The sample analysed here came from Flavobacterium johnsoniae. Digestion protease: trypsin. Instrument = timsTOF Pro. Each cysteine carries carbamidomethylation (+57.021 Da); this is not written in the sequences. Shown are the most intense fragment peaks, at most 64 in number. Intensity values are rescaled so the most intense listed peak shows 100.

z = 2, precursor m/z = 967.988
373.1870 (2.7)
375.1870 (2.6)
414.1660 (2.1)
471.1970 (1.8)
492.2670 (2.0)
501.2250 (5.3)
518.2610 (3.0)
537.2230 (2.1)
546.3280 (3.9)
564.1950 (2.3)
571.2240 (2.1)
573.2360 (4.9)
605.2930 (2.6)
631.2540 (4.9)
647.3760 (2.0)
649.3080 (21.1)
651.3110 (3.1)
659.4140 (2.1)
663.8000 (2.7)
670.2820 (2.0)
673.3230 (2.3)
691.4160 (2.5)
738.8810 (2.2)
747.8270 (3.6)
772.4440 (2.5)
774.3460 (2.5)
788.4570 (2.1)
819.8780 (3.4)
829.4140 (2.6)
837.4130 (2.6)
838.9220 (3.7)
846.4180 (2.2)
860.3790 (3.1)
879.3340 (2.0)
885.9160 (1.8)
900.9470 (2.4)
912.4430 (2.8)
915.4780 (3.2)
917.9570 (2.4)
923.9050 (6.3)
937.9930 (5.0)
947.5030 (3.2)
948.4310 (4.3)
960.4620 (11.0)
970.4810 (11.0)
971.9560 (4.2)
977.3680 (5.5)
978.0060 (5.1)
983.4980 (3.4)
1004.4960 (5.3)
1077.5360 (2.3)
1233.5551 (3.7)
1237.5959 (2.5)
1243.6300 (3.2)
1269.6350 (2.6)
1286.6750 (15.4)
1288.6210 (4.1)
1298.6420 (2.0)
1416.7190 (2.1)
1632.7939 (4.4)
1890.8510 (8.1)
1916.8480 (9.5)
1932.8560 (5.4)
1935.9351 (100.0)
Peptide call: LMQFEPNASEEIQIASK
P(correct): 0.90
Modified residues: none
Calculated monoisotopic mass: 1933.9455 Da
Share of listed intensity explained: 14%
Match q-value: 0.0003
Source protein: DUF4202 domain-containing protein (SAMN05444388_102154, A0A1M5IM70)
Residues: 44-60
Taxon: Flavobacterium johnsoniae
Neutral mass: 1933.961 Da
Annotated peaks: 546.3280 [y5] | 649.3080 [b5] | 659.4140 [y6] | 788.4570 [y7] | 837.4130 [y15-NH3^2] | 1269.6350 [y12-NH3] | 1286.6750 [y12]